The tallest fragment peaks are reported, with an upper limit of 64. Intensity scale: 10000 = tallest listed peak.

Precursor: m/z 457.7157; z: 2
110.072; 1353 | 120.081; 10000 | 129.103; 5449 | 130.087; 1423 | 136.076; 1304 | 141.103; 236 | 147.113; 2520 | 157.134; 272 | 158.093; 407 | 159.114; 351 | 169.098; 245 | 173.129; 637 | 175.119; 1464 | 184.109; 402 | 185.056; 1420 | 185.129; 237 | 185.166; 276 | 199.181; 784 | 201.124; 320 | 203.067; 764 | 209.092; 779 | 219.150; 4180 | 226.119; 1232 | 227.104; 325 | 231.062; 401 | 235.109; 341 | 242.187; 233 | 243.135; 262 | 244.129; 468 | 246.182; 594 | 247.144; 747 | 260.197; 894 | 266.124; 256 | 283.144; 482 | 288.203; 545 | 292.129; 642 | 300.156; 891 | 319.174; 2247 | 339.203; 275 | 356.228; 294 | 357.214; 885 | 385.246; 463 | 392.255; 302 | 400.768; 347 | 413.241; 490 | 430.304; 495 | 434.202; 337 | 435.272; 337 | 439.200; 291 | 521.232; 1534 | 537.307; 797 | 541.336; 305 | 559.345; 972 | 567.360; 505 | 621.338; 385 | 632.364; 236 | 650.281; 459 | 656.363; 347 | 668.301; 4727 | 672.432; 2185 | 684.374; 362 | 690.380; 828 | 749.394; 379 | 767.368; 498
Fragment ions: 147.113 y1; 246.182 y2; 537.307 y4; 684.374 y5; 231.062 b2; 129.103 y1-H2O; 130.087 y1-NH3; 356.228 y3-H2O; 357.214 y3-NH3; 203.067 a2; 439.200 int. FYQ; 120.081 imm F; 136.076 imm Y
Ranking:
* DDFYQVK | 90%
PTMs: none
Elemental formula: C42H59N9O14
Calculated mass: 913.4181 Da
Bond coverage: 4 of 6
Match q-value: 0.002
Likely co-fragmented peptide: FVFSDGSR (2+, m/z 457.72): 175.119 y1; 247.144 b2; 319.174 y3; 434.202 y4; 521.232 y5; 668.301 y6; 767.368 y7

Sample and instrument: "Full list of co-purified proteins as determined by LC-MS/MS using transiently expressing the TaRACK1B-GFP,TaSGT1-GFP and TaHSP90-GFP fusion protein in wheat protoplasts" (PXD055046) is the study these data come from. Sample species: Triticum aestivum. Peptides were produced with trypsin as the protease. Peptide fragmentation: HCD.